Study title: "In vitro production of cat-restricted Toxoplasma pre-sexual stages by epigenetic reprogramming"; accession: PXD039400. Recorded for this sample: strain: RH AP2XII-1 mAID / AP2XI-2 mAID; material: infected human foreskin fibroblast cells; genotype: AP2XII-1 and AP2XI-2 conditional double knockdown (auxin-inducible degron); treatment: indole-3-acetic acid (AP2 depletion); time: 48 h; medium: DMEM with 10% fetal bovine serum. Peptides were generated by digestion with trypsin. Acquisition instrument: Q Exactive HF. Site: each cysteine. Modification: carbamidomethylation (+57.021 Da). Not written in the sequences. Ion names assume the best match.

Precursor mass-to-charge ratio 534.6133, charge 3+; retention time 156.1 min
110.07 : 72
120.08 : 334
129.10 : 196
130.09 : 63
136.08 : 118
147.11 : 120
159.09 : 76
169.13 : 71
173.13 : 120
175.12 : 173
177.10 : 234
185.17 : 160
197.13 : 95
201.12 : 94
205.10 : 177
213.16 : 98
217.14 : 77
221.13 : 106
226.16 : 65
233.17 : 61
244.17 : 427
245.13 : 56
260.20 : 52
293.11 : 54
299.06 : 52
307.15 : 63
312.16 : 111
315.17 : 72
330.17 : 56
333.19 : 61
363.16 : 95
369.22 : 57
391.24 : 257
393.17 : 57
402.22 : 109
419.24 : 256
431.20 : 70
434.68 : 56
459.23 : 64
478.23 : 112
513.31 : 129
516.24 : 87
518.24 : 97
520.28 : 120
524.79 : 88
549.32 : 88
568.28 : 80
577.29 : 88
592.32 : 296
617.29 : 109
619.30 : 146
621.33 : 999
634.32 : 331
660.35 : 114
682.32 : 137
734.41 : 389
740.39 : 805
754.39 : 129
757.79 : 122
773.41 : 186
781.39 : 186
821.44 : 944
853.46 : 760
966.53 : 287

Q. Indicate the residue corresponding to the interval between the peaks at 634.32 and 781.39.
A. The peaks are 147.07 apart, matching phenylalanine (F) with residue mass 147.07.

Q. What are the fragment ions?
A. y1 +K at 147.11, y2 +P at 244.17, y3 +F at 391.24, y4 +E at 520.28, y5 +T at 621.33, y6 +L at 734.41, y7 +S at 821.44, b3 +GKE at 315.17, b4 +Y at 478.23, b5 +V at 577.29, b6 +G at 634.32, b7 +F at 781.39, y1-H2O at 129.10, y1-NH3 at 130.09, y2-H2O at 226.16, y7-H2O++ at 402.22, b6-NH3 at 617.29, int. SL-CO at 173.13, int. GF-CO at 177.10, int. SL at 201.12, int. GF at 205.10, int. FP-CO at 217.14, int. FP at 245.13, int. EY at 293.11, immonium F at 120.08, immonium Y at 136.08

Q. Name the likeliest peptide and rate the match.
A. GKEYVGFSLTEFPK
How sure: 99%

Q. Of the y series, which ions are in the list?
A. y1, y2, y3, y4, y5, y6 and y7.

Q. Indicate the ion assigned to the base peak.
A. The identity of the m/z 621.33 peak is y5: the last 5 residues (TEFPK), charge 1+.

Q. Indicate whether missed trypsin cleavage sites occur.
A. The count is 1, after K2.